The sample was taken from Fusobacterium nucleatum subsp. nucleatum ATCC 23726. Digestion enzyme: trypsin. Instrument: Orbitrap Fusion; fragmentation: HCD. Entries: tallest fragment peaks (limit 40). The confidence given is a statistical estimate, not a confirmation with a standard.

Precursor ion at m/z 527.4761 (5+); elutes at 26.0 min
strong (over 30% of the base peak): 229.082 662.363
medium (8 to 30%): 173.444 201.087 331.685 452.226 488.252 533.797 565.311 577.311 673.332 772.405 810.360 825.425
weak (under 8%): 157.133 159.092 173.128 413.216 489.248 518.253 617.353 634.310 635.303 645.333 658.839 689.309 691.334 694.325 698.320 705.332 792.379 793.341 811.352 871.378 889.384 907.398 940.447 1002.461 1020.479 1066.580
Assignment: EAEAHQGPSIIIAYSPC[Carbamidomethyl]INHGIKK
Assignment confidence: strong
Other contenders: none close
Modifications: carbamidomethylation on C17
Molecular formula: C116H185N33O35S
Precursor error: +0.4 ppm
Intensity explained: 15%
Bond coverage: 6 of 23
Measured neutral mass: 2632.344 Da
Marked peaks:
* 201.087 = b2
* 533.797 = y9^2+
* 577.311 = y10^2+
* 658.839 = y11^2+
* 889.384 = b9-H2O
* 907.398 = b9
* 1002.461 = b10-H2O
* 1020.479 = b10
* 1066.580 = y9